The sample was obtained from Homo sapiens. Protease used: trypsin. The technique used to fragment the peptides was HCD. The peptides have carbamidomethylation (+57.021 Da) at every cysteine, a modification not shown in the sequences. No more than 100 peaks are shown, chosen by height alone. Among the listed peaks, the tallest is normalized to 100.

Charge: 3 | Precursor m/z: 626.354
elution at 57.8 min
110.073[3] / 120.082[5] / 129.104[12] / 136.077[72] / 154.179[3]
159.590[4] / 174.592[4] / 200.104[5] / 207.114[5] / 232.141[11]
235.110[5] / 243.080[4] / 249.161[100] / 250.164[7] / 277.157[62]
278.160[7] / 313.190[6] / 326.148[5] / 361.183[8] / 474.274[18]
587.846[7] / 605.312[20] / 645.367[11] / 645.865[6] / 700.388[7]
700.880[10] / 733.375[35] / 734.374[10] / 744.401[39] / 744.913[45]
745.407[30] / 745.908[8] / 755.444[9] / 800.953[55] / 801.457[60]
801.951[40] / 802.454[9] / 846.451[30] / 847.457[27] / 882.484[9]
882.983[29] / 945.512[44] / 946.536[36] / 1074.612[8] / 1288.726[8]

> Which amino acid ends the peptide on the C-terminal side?
R, that is, arginine.

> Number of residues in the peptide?
16 residues in total.

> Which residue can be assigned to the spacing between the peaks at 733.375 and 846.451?
Peak-to-peak difference 113.076; matches leucine or isoleucine (L/I), residue mass 113.084.

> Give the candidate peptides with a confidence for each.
{"LYLAQNTKVLQMLEGR": "very strong, 99%"}

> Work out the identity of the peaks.
249.161 (a2+); 136.077 (imm(Y)); 277.157 (b2+); 801.457 (y14++ isotope); 800.953 (y14++); 945.512 (y8+); 801.951 (y14++ 2nd isotope); 744.401 (y13++); 733.375 (y6+); 846.451 (y7+); 847.457 (y7+ isotope); 605.312 (y5+); 474.274 (y4+); 232.141 (y2+); 734.374 (y6+ isotope); 802.454 (y14++ 3rd isotope); 882.484 (y15++); 361.183 (y3+); 1288.726 (y11+); 278.160 (b2+ isotope); 587.846 (y10++); 250.164 (a2+ isotope); 700.388 (y12-NH3++); 313.190 (int LAQ); 200.104 (int AQ)

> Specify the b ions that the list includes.
b2.

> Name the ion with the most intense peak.
The ion observed at m/z 249.161 is a2+. It represents the first 2 residues (LY), charge 1+, minus CO.

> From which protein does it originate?
LisH domain-containing protein ARMC9 (ARMC9, Q7Z3E5), residues 406 to 421.